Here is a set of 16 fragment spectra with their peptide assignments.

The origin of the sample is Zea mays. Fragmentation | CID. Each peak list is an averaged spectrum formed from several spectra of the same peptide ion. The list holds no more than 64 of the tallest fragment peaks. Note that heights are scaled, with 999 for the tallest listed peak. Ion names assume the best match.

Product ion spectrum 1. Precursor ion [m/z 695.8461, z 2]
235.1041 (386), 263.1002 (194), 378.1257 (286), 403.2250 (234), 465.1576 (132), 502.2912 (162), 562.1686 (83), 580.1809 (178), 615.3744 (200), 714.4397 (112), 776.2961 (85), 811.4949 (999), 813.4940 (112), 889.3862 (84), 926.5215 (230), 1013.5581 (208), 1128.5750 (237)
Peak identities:
235.1041 a2
263.1002 b2
378.1257 b3
403.2250 y5
465.1576 b4
502.2912 y6
562.1686 b5-H2O
580.1809 b5
615.3744 y7
714.4397 y8
776.2961 b7
811.4949 y9
889.3862 b8
926.5215 y10
1013.5581 y11
1128.5750 y12
Match: DFDSDPVLVGGAAK (secure, 99%)
Chemical formula: C61H95N15O22

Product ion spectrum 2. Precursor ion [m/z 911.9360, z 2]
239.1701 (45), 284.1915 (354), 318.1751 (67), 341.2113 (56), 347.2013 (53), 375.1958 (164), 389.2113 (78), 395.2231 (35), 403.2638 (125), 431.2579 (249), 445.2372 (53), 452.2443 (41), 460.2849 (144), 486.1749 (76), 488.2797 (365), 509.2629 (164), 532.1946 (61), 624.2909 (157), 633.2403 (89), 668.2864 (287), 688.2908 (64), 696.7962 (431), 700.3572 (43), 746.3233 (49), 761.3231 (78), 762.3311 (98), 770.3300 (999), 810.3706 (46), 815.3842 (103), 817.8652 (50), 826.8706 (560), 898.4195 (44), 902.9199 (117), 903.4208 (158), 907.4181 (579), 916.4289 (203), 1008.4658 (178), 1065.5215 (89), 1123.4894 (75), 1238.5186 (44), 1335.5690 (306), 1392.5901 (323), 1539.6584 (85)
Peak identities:
284.1915 b3
318.1751 int IFG
395.2231 y3
403.2638 a4
431.2579 b4
452.2443 y4
460.2849 a5
488.2797 b5
509.2629 y5
624.2909 y6
668.2864 y12^2
688.2908 y13-NH3^2
696.7962 y13^2
700.3572 b7
761.3231 y14-H2O^2
770.3300 y14^2
810.3706 y7
815.3842 b8
817.8652 y15-H2O^2
826.8706 y15^2
898.4195 b9-H2O
902.9199 prec-H2O^2
903.4208 prec-H2O^2 13C
907.4181 y8
916.4289 b9
1008.4658 y9
1123.4894 y10
1238.5186 y11
1335.5690 y12
1392.5901 y13
1539.6584 y14
Match: AVIFGPDDTPWDGGTFK (secure, 99%)
Chemical formula: C85H119N19O26

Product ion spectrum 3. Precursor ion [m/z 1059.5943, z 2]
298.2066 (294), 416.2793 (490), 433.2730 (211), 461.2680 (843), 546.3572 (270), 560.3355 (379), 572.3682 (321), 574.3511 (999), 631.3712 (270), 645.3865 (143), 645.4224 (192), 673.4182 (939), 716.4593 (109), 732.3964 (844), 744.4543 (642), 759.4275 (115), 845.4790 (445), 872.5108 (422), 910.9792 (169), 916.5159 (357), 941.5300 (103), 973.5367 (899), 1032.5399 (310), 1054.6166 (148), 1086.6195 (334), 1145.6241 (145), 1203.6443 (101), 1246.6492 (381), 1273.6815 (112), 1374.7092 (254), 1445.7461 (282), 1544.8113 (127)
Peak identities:
298.2066 b3
416.2793 y4
433.2730 a4
461.2680 b4
546.3572 a5
572.3682 y6
574.3511 b5
645.4224 a6
673.4182 b6
716.4593 a7
732.3964 y7
744.4543 b7
845.4790 y8
872.5108 b8
910.9792 y17^2
916.5159 y9
973.5367 y10
1032.5399 b9
1086.6195 y11
1145.6241 b10
1246.6492 y12
1273.6815 b12
1374.7092 y13
1445.7461 y14
1544.8113 y15
Match: ALLYIVAQC[+57.0215]LGAIC[+57.0215]GVGLVK (secure, 99%)
Chemical formula: C96H164N24O25S2

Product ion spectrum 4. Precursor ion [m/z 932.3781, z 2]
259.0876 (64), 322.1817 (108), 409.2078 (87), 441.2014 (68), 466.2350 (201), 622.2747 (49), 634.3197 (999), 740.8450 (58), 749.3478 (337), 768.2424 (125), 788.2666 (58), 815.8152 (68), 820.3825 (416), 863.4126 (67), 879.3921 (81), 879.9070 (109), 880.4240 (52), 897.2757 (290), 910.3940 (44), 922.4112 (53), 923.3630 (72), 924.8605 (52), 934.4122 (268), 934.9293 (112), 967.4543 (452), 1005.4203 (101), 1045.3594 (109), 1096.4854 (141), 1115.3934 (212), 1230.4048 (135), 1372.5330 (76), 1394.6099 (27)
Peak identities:
259.0876 int EE
322.1817 y2
409.2078 y3
466.2350 y4
634.3197 y6
749.3478 y7
768.2424 b6
820.3825 y8
897.2757 b7
923.3630 prec-H2O^2
967.4543 y9
1096.4854 y10
1115.3934 b9
1230.4048 b10
Match: AYEEDC[+57.0215]EFADPAGSFR (secure, 99%)
Chemical formula: C80H110N20O30S

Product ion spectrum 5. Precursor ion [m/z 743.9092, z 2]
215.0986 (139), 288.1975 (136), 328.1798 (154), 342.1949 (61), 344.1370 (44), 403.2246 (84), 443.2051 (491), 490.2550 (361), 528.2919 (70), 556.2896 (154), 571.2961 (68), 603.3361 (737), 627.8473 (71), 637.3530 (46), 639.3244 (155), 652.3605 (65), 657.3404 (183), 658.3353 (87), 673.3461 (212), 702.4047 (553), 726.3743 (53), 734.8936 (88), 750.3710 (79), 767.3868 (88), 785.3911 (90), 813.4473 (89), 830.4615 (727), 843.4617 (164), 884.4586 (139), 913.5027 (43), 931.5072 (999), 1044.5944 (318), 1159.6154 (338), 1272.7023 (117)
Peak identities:
215.0986 b2
288.1975 y2
328.1798 b3
342.1949 int LDL
403.2246 y3
443.2051 b4
490.2550 y4
528.2919 a5
556.2896 b5
603.3361 y5
627.8473 y11-H2O^2
639.3244 b6-H2O
657.3404 b6
658.3353 b6 13C
702.4047 y6
734.8936 prec-H2O^2
767.3868 b7-H2O
785.3911 b7
830.4615 y7
884.4586 b8
913.5027 y8-H2O
931.5072 y8
1044.5944 y9
1159.6154 y10
1272.7023 y11
Match: DVLDLTQVLSDIR (secure, 99%)
Chemical formula: C64H111N17O23

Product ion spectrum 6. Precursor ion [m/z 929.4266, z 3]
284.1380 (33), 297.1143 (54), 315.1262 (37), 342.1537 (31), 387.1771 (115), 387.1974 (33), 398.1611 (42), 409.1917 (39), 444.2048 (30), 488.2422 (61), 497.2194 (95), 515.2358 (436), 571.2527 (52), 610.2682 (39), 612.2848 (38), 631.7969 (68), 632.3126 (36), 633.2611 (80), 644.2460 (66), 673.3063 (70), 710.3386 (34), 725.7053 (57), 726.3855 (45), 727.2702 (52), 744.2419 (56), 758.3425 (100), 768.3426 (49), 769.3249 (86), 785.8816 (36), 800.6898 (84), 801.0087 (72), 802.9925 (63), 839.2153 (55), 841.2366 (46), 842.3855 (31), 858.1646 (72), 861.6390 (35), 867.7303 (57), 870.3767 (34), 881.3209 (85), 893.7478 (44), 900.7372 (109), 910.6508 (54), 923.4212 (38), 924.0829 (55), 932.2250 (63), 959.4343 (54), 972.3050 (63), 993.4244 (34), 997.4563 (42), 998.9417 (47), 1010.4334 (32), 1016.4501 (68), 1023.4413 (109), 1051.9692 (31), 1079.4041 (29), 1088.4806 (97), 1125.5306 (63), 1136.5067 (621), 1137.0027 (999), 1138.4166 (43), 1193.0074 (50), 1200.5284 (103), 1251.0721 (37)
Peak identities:
297.1143 int EQG-H2O
315.1262 int EQG
387.1974 b4
444.2048 int DVTQ
497.2194 b5-H2O
515.2358 b5
612.2848 b6
631.7969 y11^2
768.3426 y7-NH3
842.3855 a8
870.3767 b8
923.4212 prec-H2O^3
997.4563 y9
1023.4413 y17^2
1125.5306 y10
1136.5067 y19^2
1137.0027 y19^2 13C
1200.5284 y20^2
1251.0721 y21^2
Match: ADVTQPEEPWEELHQPDEQGQPAR (probable, 90%)
Chemical formula: C119H176N34O44

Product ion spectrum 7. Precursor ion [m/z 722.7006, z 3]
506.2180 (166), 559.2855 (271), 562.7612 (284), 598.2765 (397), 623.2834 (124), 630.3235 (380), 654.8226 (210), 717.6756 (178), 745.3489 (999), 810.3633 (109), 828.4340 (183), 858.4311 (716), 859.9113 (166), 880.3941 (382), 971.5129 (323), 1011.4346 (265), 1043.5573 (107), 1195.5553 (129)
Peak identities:
506.2180 b10^2
559.2855 y5
562.7612 b11^2
598.2765 b12^2
623.2834 b7
630.3235 y6
654.8226 b13^2
745.3489 y7
858.4311 y8
880.3941 b9
971.5129 y9
1011.4346 b10
1195.5553 b12
Match: AHAANTGWAMLALIDAGQAQR (probable, 90%)
Chemical formula: C93H148N30O28S

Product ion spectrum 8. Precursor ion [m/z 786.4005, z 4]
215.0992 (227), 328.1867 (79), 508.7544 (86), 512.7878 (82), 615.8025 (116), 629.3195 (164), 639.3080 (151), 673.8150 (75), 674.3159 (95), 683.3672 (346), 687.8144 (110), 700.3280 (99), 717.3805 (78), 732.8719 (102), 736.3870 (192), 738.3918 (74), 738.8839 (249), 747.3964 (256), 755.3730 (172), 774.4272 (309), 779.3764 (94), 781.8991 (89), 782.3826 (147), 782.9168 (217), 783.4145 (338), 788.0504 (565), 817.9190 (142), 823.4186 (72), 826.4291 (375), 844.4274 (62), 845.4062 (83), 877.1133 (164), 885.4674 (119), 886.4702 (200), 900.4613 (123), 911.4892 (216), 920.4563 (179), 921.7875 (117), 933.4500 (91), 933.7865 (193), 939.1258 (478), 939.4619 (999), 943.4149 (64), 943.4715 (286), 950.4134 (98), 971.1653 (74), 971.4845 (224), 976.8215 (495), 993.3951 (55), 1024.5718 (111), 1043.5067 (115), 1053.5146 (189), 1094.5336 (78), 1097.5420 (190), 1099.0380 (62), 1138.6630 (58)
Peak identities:
215.0992 b2
328.1867 b3
512.7878 y10^2
683.3672 y13^2
700.3280 b7
732.8719 y28^4
738.3918 y14-H2O^2
738.8839 y14-NH3^2
747.3964 y14^2
774.4272 y8
781.8991 prec-H2O^4
782.9168 y15^2
783.4145 y15^2 13C
817.9190 y16-NH3^2
826.4291 y16^2
877.1133 y25^3
911.4892 y9
939.1258 y27^3
939.4619 y27^3 13C
943.4715 y18^2
976.8215 y28^3
1024.5718 y10
1053.5146 y20^2
1094.5336 b11
Match: DVIGEVSHLSGYSFSAQNNIIHPSSVLGSK (probable, 90%)
Chemical formula: C138H216N38O46

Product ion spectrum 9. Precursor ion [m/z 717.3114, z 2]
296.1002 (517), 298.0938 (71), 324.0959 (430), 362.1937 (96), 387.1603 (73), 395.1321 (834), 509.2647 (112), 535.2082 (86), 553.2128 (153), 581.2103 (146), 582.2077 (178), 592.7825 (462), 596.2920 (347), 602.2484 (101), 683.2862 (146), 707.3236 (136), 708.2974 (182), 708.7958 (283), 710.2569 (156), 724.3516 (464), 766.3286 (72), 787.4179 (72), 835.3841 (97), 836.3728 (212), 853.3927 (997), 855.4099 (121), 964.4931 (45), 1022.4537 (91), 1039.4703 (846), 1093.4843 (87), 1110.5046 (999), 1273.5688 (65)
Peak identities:
296.1002 a2
324.0959 b2
362.1937 y3
387.1603 int AWE
395.1321 b3
509.2647 y4
553.2128 a4
581.2103 b4
596.2920 y5
707.3236 y6-NH3
708.2974 prec-H2O^2
708.7958 prec-H2O^2 13C
710.2569 b5
724.3516 y6
835.3841 y7-H2O
836.3728 y7-NH3
853.3927 y7
1022.4537 y8-NH3
1039.4703 y8
1093.4843 y9-NH3
1110.5046 y9
1273.5688 y10
Match: C[+57.0215]YAWEQSFQSK (secure, 99%)
Chemical formula: C64H88N16O20S

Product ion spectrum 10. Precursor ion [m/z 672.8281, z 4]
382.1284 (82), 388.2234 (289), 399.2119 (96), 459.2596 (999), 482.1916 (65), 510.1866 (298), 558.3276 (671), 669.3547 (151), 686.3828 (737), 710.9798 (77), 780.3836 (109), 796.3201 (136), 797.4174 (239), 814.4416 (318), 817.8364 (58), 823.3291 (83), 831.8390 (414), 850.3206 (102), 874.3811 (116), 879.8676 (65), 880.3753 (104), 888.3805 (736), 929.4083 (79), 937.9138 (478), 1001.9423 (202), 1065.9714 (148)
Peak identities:
382.1284 b3
388.2234 y4
399.2119 y8-NH3^2
459.2596 y5
482.1916 a4
510.1866 b4
558.3276 y6
669.3547 y7-NH3
686.3828 y7
710.9798 b18^3
796.3201 b13^2
797.4174 y8-NH3
814.4416 y8
823.3291 b14-NH3^2
831.8390 b14^2
850.3206 b7
879.8676 b15-NH3^2
880.3753 b15-NH3^2 13C
888.3805 b15^2
929.4083 b16-NH3^2
937.9138 b16^2
1001.9423 b17^2
1065.9714 b18^2
Match: DHEQPQDAQC[+57.0215]RPEALVQQVAAAAR (probable, 90%)
Chemical formula: C110H178N38O39S

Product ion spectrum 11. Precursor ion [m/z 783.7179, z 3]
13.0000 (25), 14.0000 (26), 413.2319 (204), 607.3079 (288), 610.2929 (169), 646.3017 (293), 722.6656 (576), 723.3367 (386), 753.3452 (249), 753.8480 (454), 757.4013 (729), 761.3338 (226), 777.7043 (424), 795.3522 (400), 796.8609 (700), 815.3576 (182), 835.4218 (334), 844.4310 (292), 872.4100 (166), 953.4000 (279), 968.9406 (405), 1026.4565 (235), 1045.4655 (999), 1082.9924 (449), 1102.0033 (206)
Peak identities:
413.2319 b4
607.3079 b6
753.3452 b14^2
757.4013 y7
777.7043 prec-H2O^3
796.8609 b15^2
815.3576 y15^2
835.4218 b8
844.4310 y8
968.9406 y18^2
1026.4565 y19^2
1045.4655 b20^2
1082.9924 y20^2
1102.0033 b21^2
Match: ALLDGHIDMLSSDHSPSTPDLK (probable, 90%)
Chemical formula: C100H161N27O36S

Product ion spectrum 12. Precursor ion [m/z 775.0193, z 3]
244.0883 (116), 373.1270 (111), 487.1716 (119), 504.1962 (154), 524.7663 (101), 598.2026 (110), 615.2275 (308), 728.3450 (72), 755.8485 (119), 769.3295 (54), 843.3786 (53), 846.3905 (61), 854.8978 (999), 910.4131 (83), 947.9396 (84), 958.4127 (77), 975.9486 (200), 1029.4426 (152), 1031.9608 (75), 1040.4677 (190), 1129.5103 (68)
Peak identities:
244.0883 b2
373.1270 b3
487.1716 b5
598.2026 b6-NH3
615.2275 b6
755.8485 y14^2
769.3295 prec-NH3^3
843.3786 y7
846.3905 y16-NH3^2
854.8978 y16^2
910.4131 y17-NH3^2
958.4127 y8
975.9486 y19^2
1029.4426 y9
1031.9608 y20-NH3^2
1040.4677 y20^2
Match: DQEGGQPTGPEVVADDEVTSHR (probable, 90%)
Chemical formula: C94H147N29O40

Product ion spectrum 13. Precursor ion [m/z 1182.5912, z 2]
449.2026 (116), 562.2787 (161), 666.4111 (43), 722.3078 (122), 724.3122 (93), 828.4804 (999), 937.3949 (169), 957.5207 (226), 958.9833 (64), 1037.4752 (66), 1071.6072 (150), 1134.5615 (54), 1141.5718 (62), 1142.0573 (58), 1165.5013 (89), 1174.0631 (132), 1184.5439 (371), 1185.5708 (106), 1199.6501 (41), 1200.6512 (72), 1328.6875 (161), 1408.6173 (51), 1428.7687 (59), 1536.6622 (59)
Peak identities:
562.2787 b5
722.3078 b6
828.4804 y8
937.3949 b8
957.5207 y9
1165.5013 b10
1174.0631 prec-NH3^2
1199.6501 y11
1328.6875 y12
1536.6622 b13
Match: ADYVLC[+57.0215]NTVEELEPSTIAALR (probable, 90%)
Chemical formula: C102H166N26O36S

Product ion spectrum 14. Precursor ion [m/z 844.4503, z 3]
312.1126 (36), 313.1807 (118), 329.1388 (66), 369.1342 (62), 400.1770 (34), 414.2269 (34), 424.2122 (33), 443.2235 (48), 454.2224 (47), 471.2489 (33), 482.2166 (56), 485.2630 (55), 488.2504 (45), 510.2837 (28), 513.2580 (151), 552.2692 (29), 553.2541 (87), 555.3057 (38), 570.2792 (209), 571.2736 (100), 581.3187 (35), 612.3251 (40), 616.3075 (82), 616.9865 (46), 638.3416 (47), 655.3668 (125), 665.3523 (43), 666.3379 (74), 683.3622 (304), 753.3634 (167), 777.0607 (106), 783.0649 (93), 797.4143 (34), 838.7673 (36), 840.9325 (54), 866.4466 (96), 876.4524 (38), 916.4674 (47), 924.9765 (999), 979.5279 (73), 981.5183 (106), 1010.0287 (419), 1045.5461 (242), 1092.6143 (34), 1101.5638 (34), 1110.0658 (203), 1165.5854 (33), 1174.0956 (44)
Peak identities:
313.1807 b3
329.1388 int QEA
424.2122 b4-H2O
485.2630 a5
488.2504 y4
513.2580 b5
552.2692 b6-H2O
553.2541 b6-NH3
570.2792 b6
571.2736 b6 13C
616.3075 y5
655.3668 a7
665.3523 b7-H2O
666.3379 b7-NH3
683.3622 b7
753.3634 y6
783.0649 y21^3
797.4143 y13^2
838.7673 prec-NH3^3
840.9325 y14^2
866.4466 y7
876.4524 y15^2
916.4674 y16-NH3^2
924.9765 y16^2
979.5279 y8
981.5183 y17^2
1010.0287 y18^2
1045.5461 y19^2
1092.6143 y9
1110.0658 y20^2
1165.5854 y21-NH3^2
1174.0956 y21^2
Match: ALQEAGLPASSIDWLLLHQANQR (secure, 99%)
Chemical formula: C112H179N33O34

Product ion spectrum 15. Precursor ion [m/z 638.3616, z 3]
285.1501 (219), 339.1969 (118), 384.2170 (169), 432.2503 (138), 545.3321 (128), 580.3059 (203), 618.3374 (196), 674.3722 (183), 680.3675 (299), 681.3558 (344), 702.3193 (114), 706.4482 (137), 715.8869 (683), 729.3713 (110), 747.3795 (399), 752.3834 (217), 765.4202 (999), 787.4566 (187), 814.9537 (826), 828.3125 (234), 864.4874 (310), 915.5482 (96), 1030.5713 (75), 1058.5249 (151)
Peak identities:
285.1501 b3
384.2170 b4
432.2503 y4
545.3321 y5
580.3059 y10^2
674.3722 y6
680.3675 y12^2
715.8869 y13^2
765.4202 y14^2
787.4566 y7
814.9537 y15^2
864.4874 y16^2
915.5482 y8
1030.5713 y9
Match: ANVVVASLEDKLEIVASR (secure, 99%)
Chemical formula: C83H145N23O28

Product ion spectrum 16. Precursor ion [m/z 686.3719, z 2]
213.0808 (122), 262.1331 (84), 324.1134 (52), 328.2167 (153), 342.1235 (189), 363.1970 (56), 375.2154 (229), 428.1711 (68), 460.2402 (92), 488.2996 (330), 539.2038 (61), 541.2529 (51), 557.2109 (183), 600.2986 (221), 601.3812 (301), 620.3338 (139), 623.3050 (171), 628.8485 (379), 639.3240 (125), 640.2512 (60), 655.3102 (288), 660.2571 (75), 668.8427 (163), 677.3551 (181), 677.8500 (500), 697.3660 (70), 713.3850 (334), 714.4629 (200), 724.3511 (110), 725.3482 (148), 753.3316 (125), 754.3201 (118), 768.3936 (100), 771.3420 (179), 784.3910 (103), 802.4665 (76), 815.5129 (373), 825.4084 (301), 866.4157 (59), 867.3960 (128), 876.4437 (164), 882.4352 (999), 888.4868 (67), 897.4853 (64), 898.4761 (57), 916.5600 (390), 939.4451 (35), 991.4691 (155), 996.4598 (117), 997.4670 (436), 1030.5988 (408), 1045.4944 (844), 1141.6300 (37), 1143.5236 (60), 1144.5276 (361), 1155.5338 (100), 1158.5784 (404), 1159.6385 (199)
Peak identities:
213.0808 b2
262.1331 y2
324.1134 b3-H2O
328.2167 int TLI
342.1235 b3
375.2154 y3
488.2996 y4
539.2038 b5-H2O
557.2109 b5
601.3812 y5
620.3338 y11-NH3^2
628.8485 y11^2
640.2512 b6-H2O
677.3551 prec-H2O^2
677.8500 prec-NH3^2
714.4629 y6
753.3316 b7-H2O
754.3201 b7-NH3
771.3420 b7
815.5129 y7
866.4157 b8-H2O
867.3960 b8-NH3
916.5600 y8
1030.5988 y9
1141.6300 y10-H2O
1159.6385 y10
Match: DPENTTLIILDK (secure, 99%)
Chemical formula: C60H102N14O22